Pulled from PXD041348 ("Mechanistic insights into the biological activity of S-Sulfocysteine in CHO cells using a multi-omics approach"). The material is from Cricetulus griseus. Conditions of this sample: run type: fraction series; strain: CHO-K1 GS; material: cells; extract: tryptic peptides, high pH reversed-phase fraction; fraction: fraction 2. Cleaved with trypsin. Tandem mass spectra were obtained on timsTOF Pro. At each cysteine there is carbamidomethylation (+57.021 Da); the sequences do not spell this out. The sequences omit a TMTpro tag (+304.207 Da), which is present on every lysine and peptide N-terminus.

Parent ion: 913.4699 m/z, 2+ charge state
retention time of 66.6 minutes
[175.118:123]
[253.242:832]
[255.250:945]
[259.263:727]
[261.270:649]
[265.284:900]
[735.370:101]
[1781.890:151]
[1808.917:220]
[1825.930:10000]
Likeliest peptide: NADGTQTVNYVPSR 60%; or anything else 40%
Precursor neutral mass: 1824.925 Da
Peak labels:
175.118 → y(1)+
735.370 → y(6)+
1825.930 → precursor+